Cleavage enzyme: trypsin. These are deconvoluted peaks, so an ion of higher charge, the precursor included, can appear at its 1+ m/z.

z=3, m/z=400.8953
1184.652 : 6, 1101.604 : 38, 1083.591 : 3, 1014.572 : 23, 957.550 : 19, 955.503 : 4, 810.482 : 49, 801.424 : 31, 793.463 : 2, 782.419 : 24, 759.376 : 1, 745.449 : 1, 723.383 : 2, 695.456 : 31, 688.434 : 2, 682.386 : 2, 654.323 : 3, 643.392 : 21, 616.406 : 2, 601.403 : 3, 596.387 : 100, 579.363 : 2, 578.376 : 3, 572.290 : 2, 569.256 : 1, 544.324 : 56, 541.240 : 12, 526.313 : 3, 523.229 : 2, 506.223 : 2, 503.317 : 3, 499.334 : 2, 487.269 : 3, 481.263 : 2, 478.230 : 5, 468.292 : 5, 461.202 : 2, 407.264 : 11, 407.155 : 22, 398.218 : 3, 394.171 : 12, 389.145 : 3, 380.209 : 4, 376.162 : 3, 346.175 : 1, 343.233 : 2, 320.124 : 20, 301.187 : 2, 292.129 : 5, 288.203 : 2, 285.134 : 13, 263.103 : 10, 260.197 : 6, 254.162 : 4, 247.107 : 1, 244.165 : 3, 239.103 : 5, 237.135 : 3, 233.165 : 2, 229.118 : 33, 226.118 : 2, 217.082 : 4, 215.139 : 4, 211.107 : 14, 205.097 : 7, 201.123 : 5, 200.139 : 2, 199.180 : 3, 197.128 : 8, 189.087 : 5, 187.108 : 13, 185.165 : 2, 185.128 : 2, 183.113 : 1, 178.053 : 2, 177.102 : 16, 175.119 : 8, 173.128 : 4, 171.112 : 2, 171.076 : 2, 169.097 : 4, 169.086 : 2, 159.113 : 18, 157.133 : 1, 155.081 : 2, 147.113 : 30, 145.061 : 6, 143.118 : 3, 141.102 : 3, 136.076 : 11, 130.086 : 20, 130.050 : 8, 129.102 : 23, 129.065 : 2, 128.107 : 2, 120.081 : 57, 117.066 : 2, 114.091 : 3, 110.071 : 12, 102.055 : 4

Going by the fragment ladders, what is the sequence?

Precursor: m/z 400.8953; charge: 3+; neutral mass: 1199.664 Da.

For the y series, read from the C-terminus and start from water plus a proton (19.018):
y1 147.113: +128.095 = K
y3 343.233: +196.120 = a gap that could be P + V
y4 499.334: +156.101 = R
y5 596.387: +97.053 = P
y6 695.456: +99.069 = V
y7 810.482: +115.026 = D
y8 957.550: +147.068 = F
y9 1014.572: +57.022 = G
y10 1101.604: +87.032 = S
Beyond the last y ion, up to the whole peptide (MH+): 99.07 = V

Beginning at a proton (1.007), read the b ions from the N-terminus:
b2 187.108: +186.101 = a gap that could be S + V
b 506.223: +319.115 = an unresolved gap
b 955.503: +449.280 = an unresolved gap
Spacing between the final b ion and MH+ minus water: 227.16 = a gap that could be A + R, or K + V

From b 955.503, y 343.233 and the neutral mass: 97.06 = P
From b 955.503, y 147.113 and the neutral mass: 99.06 = V

With a calculated mass of 1199.666 Da, VSGFDVPRPVK is the matched peptide.

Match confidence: 99%
What each peak is:
* 147.113 = y1
* 343.233 = y3
* 499.334 = y4
* 596.387 = y5
* 695.456 = y6
* 810.482 = y7
* 957.550 = y8
* 1014.572 = y9
* 1101.604 = y10
* 187.108 = b2
* 506.223 = b5
* 955.503 = b9
* 129.102 = y1-H2O
* 130.086 = y1-NH3
* 579.363 = y5-NH3
* 793.463 = y7-NH3
* 1083.591 = y10-H2O
* 169.097 = b2-H2O
* 226.118 = b3-H2O
* 159.113 = a2
* 478.230 = a5
* 117.066 = internal-SG-CO
* 145.061 = internal-SG
* 177.102 = internal-GF-CO
* 197.128 = internal-VP
* 205.097 = internal-GF
* 254.162 = internal-PR
* 263.103 = internal-FD
* 292.129 = internal-SGF
* 320.124 = internal-GFD
* 407.155 = internal-SGFD
* 120.081 = imm. F